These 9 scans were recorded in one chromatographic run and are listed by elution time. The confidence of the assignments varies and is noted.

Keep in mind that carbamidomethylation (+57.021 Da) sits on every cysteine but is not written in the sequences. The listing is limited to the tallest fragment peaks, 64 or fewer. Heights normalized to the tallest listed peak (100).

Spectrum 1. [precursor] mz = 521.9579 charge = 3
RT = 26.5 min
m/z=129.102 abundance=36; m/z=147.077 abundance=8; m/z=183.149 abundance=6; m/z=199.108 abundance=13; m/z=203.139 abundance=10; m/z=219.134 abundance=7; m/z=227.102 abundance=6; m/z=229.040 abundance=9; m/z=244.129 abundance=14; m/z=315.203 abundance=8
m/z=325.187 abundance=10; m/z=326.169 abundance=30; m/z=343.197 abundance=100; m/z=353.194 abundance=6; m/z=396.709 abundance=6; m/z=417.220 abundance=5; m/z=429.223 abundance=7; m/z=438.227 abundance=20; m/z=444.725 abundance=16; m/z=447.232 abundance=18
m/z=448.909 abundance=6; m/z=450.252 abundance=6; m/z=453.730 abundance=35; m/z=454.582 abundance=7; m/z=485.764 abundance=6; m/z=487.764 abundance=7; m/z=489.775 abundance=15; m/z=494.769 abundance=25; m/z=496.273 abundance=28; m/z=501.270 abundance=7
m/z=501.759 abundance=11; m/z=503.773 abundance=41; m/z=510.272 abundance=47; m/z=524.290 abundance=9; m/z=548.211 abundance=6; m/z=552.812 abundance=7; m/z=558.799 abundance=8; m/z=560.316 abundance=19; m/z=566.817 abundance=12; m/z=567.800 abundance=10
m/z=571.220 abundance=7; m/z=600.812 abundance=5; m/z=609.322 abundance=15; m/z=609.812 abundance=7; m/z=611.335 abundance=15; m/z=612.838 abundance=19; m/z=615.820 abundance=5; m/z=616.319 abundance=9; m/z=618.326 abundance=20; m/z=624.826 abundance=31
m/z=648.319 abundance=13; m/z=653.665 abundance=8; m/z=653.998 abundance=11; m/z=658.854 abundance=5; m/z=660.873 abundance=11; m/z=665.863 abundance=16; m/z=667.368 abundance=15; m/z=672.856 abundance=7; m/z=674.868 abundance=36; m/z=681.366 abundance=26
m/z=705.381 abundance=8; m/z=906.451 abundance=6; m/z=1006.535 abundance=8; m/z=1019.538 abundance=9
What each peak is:
203.139 y2+ +LA
611.335 y11++
343.197 b3+ +KVD
524.290 b9++
567.800 b10++ +S
624.826 b11++ +N
681.366 b12++ +L
325.187 b3-H2O+
326.169 b3-NH3+
558.799 b10-H2O++
615.820 b11-H2O++
616.319 b11-NH3++
672.856 b12-NH3++
315.203 a3+
705.381 PRKDAH internal
Top candidate: KVDPRKDAHSNLLA (prob. 85%); or something else (prob. 15%)
Chemical formula: C67H114N22O21
Monoisotopic mass: 1562.8529 Da
Source protein: Protein NipSnap homolog 2 (NIPSNAP2, O75323)
Location: 53-66
Taxon: Homo sapiens

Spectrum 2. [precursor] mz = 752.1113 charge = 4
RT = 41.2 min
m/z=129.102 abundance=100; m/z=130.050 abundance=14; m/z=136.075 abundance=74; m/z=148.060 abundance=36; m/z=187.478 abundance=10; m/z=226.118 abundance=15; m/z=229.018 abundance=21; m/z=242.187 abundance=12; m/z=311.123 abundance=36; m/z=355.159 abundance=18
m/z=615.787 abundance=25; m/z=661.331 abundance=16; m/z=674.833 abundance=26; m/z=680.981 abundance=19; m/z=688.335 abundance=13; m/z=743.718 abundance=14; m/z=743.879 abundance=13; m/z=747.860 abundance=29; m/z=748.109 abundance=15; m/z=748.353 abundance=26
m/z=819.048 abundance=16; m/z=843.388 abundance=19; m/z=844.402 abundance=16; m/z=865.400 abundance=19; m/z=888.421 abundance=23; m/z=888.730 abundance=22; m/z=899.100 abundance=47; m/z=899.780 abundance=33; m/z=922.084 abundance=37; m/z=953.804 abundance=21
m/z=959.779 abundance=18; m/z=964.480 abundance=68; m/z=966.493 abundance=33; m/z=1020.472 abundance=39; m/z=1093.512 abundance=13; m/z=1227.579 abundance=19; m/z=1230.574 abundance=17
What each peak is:
148.060 y1+ +E
311.123 y2+ +Y
964.480 y8+
1093.512 y9+ +E
1230.574 y10+ +H
615.787 y10++
843.388 y15++
1020.472 y18++ +PQE
922.084 y25+++
959.779 y26+++ +L
242.187 b2+ +KL
966.493 b9+
888.421 b17++
899.100 b25+++
130.050 y1-H2O+
844.402 b16-NH3++
747.860 prec-NH3++++
226.118 PQ internal
355.159 PQE internal
136.075 immonium Y
748.109 prec-NH3++++ 13C
748.353 prec-NH3++++ 13C2
Top candidate: KLTASEQAHPQEPAESAHEPRLSAEYE (prob. 90%)
Chemical formula: C128H197N37O47
Monoisotopic mass: 3004.4163 Da
Source protein: A-kinase anchor protein 12 (AKAP12, Q02952)
Location: 349-375
Taxon: Homo sapiens

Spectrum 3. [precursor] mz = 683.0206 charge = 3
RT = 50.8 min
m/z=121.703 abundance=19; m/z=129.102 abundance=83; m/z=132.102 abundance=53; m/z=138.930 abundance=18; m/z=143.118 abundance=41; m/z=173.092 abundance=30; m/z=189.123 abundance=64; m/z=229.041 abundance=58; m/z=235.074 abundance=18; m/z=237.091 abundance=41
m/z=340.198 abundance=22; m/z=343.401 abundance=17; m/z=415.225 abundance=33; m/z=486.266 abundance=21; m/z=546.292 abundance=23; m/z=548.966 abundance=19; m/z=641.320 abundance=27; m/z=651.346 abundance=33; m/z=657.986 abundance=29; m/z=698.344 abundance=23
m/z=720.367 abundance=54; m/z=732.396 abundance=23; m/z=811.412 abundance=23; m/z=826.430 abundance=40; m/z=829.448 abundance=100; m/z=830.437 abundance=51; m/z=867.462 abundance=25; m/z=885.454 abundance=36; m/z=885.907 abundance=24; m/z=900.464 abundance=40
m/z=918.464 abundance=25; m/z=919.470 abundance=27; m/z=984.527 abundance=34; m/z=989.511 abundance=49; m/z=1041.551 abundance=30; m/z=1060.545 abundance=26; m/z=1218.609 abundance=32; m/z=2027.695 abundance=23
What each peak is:
132.102 y1+ +L
189.123 y2+ +G
732.396 y7+
829.448 y8+ +P
415.225 y8++
720.367 b7+
918.464 b9+ +PT
989.511 b10+ +A
1060.545 b11+ +A
1218.609 b13+ +GT
900.464 b9-H2O+
885.454 b18-H2O++
173.092 TA internal
340.198 PNK internal
919.470 b9+ 13C
Top candidate: KGNVFSSPTAAGTPNKETAGL (prob. 90%)
Chemical formula: C88H143N25O31
Monoisotopic mass: 2046.0382 Da
Source protein: Caldesmon (CALD1, Q05682)
Location: 718-738
Taxon: Homo sapiens

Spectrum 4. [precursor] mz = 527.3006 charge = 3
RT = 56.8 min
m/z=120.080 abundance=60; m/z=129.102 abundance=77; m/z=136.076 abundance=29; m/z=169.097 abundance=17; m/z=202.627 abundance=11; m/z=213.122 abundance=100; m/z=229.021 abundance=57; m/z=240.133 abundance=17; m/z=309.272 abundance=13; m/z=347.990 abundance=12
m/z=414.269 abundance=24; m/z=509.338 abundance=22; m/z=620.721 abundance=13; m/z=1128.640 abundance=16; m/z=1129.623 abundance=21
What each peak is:
213.122 y2+ +PP
129.102 b2++ +KK
1128.640 b11+
240.133 PAA internal
Top candidate: KKPM[Oxidation]SLASGLVPAAPP (prob. 60%); or something else (prob. 40%)

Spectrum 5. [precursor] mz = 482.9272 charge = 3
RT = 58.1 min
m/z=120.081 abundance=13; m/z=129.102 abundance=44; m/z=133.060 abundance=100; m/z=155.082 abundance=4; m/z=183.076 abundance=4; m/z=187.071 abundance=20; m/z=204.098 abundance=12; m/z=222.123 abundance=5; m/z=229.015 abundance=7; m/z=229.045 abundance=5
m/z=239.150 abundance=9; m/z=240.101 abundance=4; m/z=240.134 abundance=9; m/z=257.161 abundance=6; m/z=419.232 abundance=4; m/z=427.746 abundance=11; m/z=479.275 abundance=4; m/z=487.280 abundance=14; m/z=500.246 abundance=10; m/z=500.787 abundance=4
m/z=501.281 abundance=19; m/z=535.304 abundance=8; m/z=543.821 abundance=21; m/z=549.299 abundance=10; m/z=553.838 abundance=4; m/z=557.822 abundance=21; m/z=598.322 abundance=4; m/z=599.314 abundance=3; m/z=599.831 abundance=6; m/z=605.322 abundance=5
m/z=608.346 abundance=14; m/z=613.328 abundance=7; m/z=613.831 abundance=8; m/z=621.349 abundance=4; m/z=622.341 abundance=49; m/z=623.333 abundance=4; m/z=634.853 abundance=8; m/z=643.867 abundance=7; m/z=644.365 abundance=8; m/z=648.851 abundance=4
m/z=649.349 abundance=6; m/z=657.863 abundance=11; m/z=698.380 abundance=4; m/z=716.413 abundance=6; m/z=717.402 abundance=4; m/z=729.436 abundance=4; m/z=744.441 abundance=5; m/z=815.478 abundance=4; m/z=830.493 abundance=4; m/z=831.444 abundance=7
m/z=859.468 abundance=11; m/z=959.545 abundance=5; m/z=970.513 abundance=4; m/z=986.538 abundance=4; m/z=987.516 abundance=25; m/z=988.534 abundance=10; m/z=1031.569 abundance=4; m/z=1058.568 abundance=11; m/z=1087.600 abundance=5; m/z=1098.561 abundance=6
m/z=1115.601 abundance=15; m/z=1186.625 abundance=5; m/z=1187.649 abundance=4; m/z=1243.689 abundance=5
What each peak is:
133.060 y1+ +N
204.098 y2+ +A
257.161 b2+ +KQ
500.246 b4+ +QD
599.314 b5+ +V
698.380 b6+ +V
427.746 b7++ +R
501.281 b8++ +F
557.822 b9++ +L
1243.689 b10+ +E
622.341 b10++
657.863 b11++ +A
187.071 y2-NH3+
831.444 y7-NH3+
239.150 b2-H2O+
240.134 b2-NH3+
120.081 b2-H2O++
419.232 b7-NH3++
613.328 b10-H2O++
613.831 b10-NH3++
648.851 b11-H2O++
649.349 b11-NH3++
Top candidate: KQQDVVRFLEAN (prob. 99%)
Chemical formula: C63H103N19O20
Monoisotopic mass: 1445.7627 Da
Source protein: SH3 domain-binding glutamic acid-rich-like protein 2 (SH3BGRL2, Q9UJC5)
Location: 19-30
Taxon: Homo sapiens

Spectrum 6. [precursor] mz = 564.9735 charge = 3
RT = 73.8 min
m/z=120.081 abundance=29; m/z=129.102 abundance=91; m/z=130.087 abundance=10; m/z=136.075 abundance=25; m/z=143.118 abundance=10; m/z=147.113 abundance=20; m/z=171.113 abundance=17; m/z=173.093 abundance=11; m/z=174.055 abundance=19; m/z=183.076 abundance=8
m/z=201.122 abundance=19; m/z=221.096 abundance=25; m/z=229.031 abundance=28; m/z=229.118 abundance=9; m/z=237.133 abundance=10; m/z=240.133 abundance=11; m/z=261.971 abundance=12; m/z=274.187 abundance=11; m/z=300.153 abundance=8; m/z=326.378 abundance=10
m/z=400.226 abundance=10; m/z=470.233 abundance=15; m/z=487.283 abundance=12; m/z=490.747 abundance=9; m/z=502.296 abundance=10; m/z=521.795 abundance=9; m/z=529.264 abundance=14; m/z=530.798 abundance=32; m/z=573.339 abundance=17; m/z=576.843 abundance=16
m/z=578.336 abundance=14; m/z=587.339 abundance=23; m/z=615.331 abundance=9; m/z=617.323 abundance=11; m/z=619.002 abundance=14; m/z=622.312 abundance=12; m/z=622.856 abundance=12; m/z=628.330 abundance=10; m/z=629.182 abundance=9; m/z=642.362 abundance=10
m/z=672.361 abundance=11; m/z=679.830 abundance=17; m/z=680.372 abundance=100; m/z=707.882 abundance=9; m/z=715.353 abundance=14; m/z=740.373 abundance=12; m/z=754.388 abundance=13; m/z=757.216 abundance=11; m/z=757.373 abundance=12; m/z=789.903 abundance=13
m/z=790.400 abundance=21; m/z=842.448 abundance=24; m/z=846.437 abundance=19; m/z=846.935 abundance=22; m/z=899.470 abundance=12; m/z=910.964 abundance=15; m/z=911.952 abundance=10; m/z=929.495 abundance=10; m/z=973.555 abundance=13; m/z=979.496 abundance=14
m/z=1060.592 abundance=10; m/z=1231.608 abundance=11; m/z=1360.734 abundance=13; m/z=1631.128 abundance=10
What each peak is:
221.096 y2+ +MA
973.555 b9+
487.283 b9++
1060.592 b10+ +S
530.798 b10++
587.339 b11++ +L
622.856 b12++ +A
680.372 b13++ +D
521.795 b10-H2O++
578.336 b11-H2O++
300.153 LAD internal
120.081 immonium F
Top candidate: KFQRAITGASLADIMA (prob. 90%)
Chemical formula: C74H125N21O22S
Monoisotopic mass: 1691.9029 Da
Source protein: Large ribosomal subunit protein eL24 (RPL24, P83731)
Location: 77-92
Taxon: Homo sapiens
Looks chimeric with: KEIEQEAAVELSQLRDPQHDLDRV [z=5] - y2+ 274.187, y4+ 502.296, y5+ 617.323, b5+ 628.330, y6+ 754.388, b6+ 757.373, y8+ 979.496

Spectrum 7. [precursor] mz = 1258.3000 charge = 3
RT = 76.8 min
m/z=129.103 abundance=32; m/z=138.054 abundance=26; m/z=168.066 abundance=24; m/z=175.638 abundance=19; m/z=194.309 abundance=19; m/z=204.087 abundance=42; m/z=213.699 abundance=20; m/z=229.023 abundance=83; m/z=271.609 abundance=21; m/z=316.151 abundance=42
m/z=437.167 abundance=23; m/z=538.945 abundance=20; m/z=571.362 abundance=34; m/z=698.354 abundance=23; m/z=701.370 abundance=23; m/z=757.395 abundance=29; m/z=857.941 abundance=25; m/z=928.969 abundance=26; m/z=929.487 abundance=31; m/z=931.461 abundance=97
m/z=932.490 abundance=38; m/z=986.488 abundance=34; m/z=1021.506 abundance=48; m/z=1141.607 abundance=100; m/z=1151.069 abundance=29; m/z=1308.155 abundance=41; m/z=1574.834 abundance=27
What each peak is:
931.461 y8+
1141.607 y10+ +PL
571.362 b6+
757.395 b16++
857.941 b18++ +NS
928.969 b20++ +AA
1021.506 b22++ +NA
1151.069 b25++ +SAT
Top candidate: KVGGTKPAGGDFGEVLNSAANASATTTEPLPEKTQESL (prob. 60%); or something else (prob. 40%)

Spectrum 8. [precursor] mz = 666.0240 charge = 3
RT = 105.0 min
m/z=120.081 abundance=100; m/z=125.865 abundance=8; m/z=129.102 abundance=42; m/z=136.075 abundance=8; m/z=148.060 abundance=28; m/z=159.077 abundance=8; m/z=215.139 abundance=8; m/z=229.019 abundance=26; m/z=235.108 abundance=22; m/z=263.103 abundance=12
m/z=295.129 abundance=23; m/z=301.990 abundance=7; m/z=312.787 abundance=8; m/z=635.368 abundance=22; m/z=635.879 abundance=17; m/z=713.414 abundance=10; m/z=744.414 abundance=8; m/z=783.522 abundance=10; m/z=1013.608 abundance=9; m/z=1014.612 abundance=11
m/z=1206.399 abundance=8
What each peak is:
148.060 y1+ +E
295.129 y2+ +F
783.522 b7+
1013.608 b9+ +MV
635.368 b11++ +QQ
744.414 b13++ +FA
235.108 DF-CO internal
263.103 DF internal
120.081 immonium F
1014.612 b9+ 13C
Top candidate: KTKALLQMVQQFAVDFE (prob. 90%)
Chemical formula: C91H146N22O26S
Monoisotopic mass: 1995.0499 Da

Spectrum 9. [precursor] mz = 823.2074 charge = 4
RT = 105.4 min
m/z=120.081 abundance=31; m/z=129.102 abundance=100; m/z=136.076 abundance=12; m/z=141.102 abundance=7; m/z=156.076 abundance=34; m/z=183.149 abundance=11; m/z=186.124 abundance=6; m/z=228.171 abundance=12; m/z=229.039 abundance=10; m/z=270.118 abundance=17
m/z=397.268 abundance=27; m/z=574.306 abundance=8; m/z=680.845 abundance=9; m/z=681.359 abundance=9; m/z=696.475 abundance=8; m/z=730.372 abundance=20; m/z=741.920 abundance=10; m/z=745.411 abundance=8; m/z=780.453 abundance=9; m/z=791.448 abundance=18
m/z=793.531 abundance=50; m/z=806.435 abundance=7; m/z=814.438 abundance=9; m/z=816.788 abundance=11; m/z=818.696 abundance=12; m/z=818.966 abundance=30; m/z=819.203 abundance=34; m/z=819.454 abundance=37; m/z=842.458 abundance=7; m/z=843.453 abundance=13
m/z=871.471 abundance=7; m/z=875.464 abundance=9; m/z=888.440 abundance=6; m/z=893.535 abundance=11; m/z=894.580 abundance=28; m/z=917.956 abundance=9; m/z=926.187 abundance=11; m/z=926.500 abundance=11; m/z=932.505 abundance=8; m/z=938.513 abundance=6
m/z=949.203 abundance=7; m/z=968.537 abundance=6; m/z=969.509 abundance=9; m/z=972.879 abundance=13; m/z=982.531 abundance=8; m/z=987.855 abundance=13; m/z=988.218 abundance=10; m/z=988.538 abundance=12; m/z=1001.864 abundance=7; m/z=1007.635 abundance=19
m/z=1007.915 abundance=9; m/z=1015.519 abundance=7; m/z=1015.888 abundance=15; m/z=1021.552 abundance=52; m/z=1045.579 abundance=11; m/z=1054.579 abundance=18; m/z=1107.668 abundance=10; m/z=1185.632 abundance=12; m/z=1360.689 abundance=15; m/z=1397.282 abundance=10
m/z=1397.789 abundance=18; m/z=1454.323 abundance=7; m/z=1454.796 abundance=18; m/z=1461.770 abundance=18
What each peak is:
156.076 y1+ +H
270.118 y2+ +N
816.788 y22+++
987.855 y27+++
1021.552 y28+++ +T
1054.579 y29+++ +V
228.171 b2+ +KV
842.458 b8+
1397.282 b26++
1045.579 b29+++ +QVN
917.956 y17-NH3++
938.513 b9-NH3+
818.696 prec-H2O++++
1397.789 b26++ 13C
Top candidate: KVTGEVLDILTRLPESVERLTGVSISQVNH (prob. 60%); or something else (prob. 40%)
Looks chimeric with: KMSVQPTVSLGGFEITPPVVLRL [z=3] - y6+ 696.475, y7+ 793.531, b8+ 871.471, y8+ 894.580, b12+ 1185.632

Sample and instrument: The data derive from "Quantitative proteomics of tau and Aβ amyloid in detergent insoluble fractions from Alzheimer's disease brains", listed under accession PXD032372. Organism of origin: Homo sapiens. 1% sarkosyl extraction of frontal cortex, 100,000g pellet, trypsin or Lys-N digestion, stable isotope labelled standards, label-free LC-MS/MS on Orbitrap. Sample conditions: material: frontal cortex; clinical group: Alzheimer's disease. Enzyme used for proteolysis: Lys-N. Note that the data were acquired on Orbitrap Eclipse with HCD fragmentation.